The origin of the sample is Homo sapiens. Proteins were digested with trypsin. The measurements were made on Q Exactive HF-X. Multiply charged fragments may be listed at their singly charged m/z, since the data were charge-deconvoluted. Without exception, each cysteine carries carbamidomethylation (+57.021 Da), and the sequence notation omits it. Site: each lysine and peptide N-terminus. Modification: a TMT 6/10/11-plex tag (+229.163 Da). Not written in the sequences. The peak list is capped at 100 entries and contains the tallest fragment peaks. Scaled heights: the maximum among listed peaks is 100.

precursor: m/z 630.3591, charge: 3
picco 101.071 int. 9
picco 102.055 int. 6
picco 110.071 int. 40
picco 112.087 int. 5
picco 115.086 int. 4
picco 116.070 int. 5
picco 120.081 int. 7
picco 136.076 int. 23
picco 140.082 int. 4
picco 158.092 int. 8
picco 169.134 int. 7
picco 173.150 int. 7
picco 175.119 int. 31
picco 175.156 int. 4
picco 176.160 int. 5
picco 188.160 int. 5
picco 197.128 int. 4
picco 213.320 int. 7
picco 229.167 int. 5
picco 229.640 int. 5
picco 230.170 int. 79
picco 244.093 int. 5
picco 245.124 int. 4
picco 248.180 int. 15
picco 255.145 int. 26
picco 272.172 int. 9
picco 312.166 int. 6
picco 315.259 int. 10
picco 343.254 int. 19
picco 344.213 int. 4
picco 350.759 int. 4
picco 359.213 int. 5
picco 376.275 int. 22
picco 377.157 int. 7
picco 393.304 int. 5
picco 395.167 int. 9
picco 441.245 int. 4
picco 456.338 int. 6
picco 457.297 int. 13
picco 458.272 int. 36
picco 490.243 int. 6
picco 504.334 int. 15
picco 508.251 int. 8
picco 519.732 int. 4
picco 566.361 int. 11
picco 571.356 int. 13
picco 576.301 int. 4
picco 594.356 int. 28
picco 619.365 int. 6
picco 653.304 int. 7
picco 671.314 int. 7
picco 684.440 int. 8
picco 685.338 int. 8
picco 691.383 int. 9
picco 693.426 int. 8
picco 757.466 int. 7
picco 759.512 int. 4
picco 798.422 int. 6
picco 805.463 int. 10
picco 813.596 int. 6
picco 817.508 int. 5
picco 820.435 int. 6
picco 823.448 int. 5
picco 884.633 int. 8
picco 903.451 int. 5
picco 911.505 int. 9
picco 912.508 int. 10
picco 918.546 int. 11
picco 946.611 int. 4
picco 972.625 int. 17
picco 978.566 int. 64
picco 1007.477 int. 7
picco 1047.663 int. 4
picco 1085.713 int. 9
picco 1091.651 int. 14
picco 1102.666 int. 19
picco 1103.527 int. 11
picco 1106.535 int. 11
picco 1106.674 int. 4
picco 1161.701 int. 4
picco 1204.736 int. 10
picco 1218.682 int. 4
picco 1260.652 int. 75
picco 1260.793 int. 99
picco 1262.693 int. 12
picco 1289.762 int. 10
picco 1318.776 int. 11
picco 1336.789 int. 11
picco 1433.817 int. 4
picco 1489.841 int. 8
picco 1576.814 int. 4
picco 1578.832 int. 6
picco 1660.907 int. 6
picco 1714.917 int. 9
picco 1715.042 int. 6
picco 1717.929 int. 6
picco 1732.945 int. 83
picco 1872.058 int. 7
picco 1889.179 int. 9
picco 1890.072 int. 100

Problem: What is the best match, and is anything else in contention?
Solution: FKEDLLNNGQPR - 99%

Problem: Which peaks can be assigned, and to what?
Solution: 101.071 [Q immonium], 102.055 [E immonium], 112.087 [R-NH3 immonium], 120.081 [F immonium], 158.092 [y1-NH3+], 175.119 [y1+], 230.170 [tag ion], 255.145 [y2-NH3+], 272.172 [y2+], 594.356 [b6-NH3++], 685.338 [y6+], 798.422 [y7+], 911.505 [y8+], 912.508 [y8+ iso1], 978.566 [b4+], 1091.651 [b5+], 1204.736 [b6+], 1318.776 [b7+], 1489.841 [b9+]